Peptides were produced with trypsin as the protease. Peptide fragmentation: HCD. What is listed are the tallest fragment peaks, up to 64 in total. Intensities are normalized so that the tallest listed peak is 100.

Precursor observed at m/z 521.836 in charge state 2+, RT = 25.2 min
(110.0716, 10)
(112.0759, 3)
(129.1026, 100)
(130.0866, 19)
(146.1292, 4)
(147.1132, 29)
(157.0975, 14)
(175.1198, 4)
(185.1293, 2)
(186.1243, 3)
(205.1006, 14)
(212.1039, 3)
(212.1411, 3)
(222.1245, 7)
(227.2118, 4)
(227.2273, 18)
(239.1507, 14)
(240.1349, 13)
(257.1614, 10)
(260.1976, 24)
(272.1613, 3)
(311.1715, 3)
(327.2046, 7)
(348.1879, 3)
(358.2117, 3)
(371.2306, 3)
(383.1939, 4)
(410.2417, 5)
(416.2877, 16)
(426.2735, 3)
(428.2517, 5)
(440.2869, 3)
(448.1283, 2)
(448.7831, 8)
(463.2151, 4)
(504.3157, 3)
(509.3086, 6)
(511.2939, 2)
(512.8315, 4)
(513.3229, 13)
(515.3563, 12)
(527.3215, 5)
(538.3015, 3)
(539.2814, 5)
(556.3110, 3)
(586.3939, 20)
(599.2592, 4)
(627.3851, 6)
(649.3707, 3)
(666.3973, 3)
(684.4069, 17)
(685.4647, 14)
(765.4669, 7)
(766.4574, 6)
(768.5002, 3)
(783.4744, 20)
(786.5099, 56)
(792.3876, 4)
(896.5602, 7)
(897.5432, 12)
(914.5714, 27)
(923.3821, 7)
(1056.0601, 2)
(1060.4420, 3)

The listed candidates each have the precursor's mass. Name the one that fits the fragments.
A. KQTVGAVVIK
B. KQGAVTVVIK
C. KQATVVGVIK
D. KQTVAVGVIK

Which one? D, KQTVAVGVIK. A count of matched b and y ions gives 12 for A, 9 for B, 12 for C and 15 for D.

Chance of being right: 0.99
Ion assignments: y1-H2O+ 129.10, y1-NH3+ 130.09, y1+ 147.11, internal-VG 157.10, b2-H2O+ 239.15, b2-NH3+ 240.13, b2+ 257.16, y2+ 260.20, internal-TVA 272.16, internal-VAVG 327.20, b3+ 358.21, internal-TVAV 371.23, y4+ 416.29, b9++ 448.78, b5-NH3+ 511.29, p-H2O++ 512.83, p-NH3++ 513.32, y5+ 515.36, y6+ 586.39, b6+ 627.39, b7-H2O+ 666.40, b7+ 684.41, y7+ 685.46, b8-H2O+ 765.47, y8-H2O+ 768.50, b8+ 783.47, y8+ 786.51, b9+ 896.56, y9-NH3+ 897.54, y9+ 914.57